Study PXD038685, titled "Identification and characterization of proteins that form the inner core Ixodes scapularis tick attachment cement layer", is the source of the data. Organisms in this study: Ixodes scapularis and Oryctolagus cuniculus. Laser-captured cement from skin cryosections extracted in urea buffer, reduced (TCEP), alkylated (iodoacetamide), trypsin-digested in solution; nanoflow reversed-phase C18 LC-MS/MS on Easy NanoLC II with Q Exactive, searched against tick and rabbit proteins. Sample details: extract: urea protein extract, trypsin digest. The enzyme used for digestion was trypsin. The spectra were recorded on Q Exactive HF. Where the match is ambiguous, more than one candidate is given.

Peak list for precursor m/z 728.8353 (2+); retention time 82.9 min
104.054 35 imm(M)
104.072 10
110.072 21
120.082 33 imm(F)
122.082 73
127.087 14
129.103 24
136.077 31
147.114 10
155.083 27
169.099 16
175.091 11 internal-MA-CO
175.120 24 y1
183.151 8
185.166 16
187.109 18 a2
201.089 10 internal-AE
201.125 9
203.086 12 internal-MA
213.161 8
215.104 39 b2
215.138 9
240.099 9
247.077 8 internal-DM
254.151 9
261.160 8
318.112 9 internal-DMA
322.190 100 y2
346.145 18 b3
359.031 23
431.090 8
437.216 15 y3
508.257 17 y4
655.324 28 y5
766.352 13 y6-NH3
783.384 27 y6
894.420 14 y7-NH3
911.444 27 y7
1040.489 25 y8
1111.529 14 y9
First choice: VDMAEQQFADFR (99%)
Calculated monoisotopic mass: 1455.6453 Da | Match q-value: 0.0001 | From protein: Glutathione S-transferase (8040897, B7QGH2) | Residues: 97-108 | Residues the ladder does not order: V1-D2